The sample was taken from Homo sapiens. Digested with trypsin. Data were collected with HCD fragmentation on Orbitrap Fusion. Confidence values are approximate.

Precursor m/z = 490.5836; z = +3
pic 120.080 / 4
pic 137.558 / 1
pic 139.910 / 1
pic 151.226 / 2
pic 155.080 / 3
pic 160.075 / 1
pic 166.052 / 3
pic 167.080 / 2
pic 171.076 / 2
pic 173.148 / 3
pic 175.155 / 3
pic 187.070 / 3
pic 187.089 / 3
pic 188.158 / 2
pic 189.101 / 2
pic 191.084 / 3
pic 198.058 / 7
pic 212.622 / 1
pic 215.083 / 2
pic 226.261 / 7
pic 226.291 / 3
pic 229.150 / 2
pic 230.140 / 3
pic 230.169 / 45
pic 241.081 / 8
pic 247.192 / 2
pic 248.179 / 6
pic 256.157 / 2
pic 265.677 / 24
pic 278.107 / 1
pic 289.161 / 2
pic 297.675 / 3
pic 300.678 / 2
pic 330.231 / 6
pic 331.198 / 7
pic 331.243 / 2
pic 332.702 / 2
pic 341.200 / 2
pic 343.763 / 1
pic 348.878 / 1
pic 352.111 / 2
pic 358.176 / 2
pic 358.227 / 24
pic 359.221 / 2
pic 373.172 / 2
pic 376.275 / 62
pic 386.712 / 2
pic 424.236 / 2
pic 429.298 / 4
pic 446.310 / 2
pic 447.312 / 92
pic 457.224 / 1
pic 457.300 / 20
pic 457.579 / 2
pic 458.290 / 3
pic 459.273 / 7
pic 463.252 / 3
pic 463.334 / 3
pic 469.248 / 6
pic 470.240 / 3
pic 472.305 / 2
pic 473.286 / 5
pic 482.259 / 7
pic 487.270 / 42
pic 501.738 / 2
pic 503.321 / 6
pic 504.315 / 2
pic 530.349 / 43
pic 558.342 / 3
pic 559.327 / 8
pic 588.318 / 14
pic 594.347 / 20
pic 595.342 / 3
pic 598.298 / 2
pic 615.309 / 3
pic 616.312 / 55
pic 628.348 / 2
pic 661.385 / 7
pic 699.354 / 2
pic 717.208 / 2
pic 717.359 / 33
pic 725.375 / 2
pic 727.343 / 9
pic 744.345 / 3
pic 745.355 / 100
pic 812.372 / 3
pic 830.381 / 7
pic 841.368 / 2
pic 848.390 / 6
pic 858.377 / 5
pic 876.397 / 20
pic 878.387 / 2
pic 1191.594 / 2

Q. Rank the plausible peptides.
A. (+229.16)-QEEEMM(+15.99)AK(+229.16) - very strong

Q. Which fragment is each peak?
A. intact tag = 230.169 | y3-CH4SO 2+ = 265.677 | y3-NH3 2+ = 289.161 | y3 2+ = 297.675 | a1 = 330.231 | b1 = 358.227 | y1 = 376.275 | y2-H2O = 429.298 | y2 = 447.312 | a2 = 459.273 | p-CH4SO 3+ = 469.248 | b2-NH3 = 470.240 | b2 = 487.270 | y3-CH4SO = 530.349 | a3 = 588.318 | y3 = 594.347 | b3-H2O = 598.298 | b3 = 616.312 | y4-CH4SO = 661.385 | a4 = 717.359 | b4-H2O = 727.343 | b4 = 745.355 | b5-H2O = 858.377 | b5 = 876.397

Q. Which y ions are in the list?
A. y1, y2 and y3.